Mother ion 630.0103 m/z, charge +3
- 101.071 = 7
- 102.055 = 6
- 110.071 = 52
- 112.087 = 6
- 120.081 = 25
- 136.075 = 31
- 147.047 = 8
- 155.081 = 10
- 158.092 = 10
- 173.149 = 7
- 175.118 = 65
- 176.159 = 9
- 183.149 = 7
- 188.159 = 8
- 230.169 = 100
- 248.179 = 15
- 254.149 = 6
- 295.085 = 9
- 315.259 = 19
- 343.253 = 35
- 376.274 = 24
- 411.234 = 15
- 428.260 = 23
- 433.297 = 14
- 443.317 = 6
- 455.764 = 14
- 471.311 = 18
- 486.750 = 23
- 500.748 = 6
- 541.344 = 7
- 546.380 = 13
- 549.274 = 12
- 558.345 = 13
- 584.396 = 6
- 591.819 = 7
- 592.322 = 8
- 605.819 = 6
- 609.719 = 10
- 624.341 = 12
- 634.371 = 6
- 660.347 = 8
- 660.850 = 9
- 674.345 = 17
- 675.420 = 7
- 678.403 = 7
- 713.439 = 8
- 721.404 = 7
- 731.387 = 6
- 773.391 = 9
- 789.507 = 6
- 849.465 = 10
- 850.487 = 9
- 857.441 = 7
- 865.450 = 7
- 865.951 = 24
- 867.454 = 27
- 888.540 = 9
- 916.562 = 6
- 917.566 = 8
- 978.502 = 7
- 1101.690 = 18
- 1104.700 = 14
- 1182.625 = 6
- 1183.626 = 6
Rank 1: (tmt)-LSQYQEPIHLPGVR, carrying a sodium ion in place of a proton (+21.982 Da) at an undetermined site
Confidence in the match: probable, 90%
Protein: Propionyl-CoA carboxylase alpha chain, mitochondrial (Pcca, Q91ZA3); Precursor neutral mass: 1887.009 Da
Peak assignments:
- 101.071 = 7 <immonium Q>
- 102.055 = 6 <n/a>
- 110.071 = 52 <immonium H>
- 112.087 = 6 <immonium R-NH3>
- 120.081 = 25 <n/a>
- 136.075 = 31 <immonium Y>
- 147.047 = 8 <n/a>
- 155.081 = 10 <n/a>
- 158.092 = 10 <y1-NH3>
- 173.149 = 7 <n/a>
- 175.118 = 65 <y1>
- 176.159 = 9 <n/a>
- 183.149 = 7 <n/a>
- 188.159 = 8 <n/a>
- 230.169 = 100 <tag ion>
- 248.179 = 15 <n/a>
- 254.149 = 6 <PGV internal>
- 295.085 = 9 <n/a>
- 315.259 = 19 <a1>
- 343.253 = 35 <b1>
- 376.274 = 24 <n/a>
- 411.234 = 15 <y4-NH3>
- 428.260 = 23 <y4>
- 433.297 = 14 <n/a>
- 443.317 = 6 <n/a>
- 455.764 = 14 <n/a>
- 471.311 = 18 <n/a>
- 486.750 = 23 <n/a>
- 500.748 = 6 <n/a>
- 541.344 = 7 <y5>
- 546.380 = 13 <n/a>
- 549.274 = 12 <n/a>
- 558.345 = 13 <b3>
- 584.396 = 6 <n/a>
- 591.819 = 7 <n/a>
- 592.322 = 8 <n/a>
- 605.819 = 6 <n/a>
- 609.719 = 10 <n/a>
- 624.341 = 12 <parent-NH3+++>
- 634.371 = 6 <n/a>
- 660.347 = 8 <n/a>
- 660.850 = 9 <n/a>
- 674.345 = 17 <b9++>
- 675.420 = 7 <n/a>
- 678.403 = 7 <y6>
- 713.439 = 8 <n/a>
- 721.404 = 7 <b4>
- 731.387 = 6 <n/a>
- 773.391 = 9 <y13++>
- 789.507 = 6 <n/a>
- 849.465 = 10 <b5>
- 850.487 = 9 <n/a>
- 857.441 = 7 <n/a>
- 865.450 = 7 <n/a>
- 865.951 = 24 <n/a>
- 867.454 = 27 <n/a>
- 888.540 = 9 <y8>
- 916.562 = 6 <n/a>
- 917.566 = 8 <n/a>
- 978.502 = 7 <n/a>
- 1101.690 = 18 <n/a>
- 1104.700 = 14 <n/a>
- 1182.625 = 6 <n/a>
- 1183.626 = 6 <n/a>

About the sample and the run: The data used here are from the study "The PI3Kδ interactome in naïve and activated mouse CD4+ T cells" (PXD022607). Organism: Mus musculus. Sample details: material: CD4+ T cell blasts; extract: streptavidin affinity purification; mixed: p110δ-AviTag vs control pull-down, unstimulated vs TCR-stimulated. Protein digestion was performed with trypsin. Data were collected with HCD fragmentation on Q Exactive Plus.